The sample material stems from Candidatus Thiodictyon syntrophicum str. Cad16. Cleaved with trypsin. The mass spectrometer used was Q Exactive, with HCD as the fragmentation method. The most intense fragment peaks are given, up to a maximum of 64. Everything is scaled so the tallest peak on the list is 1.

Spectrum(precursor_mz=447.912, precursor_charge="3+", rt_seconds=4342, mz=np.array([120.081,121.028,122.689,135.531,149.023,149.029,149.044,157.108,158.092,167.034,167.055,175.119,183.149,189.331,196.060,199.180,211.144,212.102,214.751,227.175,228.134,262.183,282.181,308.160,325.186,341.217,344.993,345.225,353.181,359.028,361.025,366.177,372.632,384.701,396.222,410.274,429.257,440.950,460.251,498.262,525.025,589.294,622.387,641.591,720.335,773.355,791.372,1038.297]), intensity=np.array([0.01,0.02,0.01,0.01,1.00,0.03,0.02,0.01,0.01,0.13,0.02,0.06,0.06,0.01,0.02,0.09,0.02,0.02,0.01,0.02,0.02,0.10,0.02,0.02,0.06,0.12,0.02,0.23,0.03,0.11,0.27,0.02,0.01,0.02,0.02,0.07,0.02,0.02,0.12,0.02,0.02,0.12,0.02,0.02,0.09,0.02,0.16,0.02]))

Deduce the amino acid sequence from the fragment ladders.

Converting the precursor at m/z 447.912 (3+) to neutral mass gives 1340.714 Da.

Reading the y ions from the C-terminus, with water plus a proton (19.018) as the start:
y1 175.119: +156.101 = R
y3 345.225: +170.106 = a mass that would fit A + V, or G + L/I
y4 460.251: +115.026 = D
y5 589.294: +129.043 = E
y6 720.335: +131.041 = M
y7 791.372: +71.037 = A
MH+ - last y ion: 550.35 = residues left unassigned

b ions, from the N-terminus, starting at a proton (1.007):
b2 227.175: +226.168 = possibly L/I + L/I
b3 341.217: +114.042 = N
b(n) 622.387: +281.170 = residues left unassigned

b 341.217 plus y 791.372 differs from the neutral mass plus two protons by 210.14 = a mass that would fit L/I + P

Combined: [226.168]N[210.14]AMED[170.106]R. These steps give only the mass of each gap.

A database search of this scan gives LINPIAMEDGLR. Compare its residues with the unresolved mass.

226.168: LI, 226.168 by calculation
210.14: PI, 210.137 by calculation
170.106: GL, 170.106 by calculation
Its calculated mass is 1340.712 Da, and the precursor gives 1340.714.

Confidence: 0.99
Assigned peaks: 175.119 y1 | 345.225 y3 | 460.251 y4 | 589.294 y5 | 720.335 y6 | 791.372 y7 | 227.175 b2 | 341.217 b3 | 622.387 b6 | 157.108 y1-H2O | 158.092 y1-NH3 | 773.355 y7-H2O | 199.180 a2 | 282.181 int(PIA) | 325.186 int(INP) | 396.222 int(NPIA)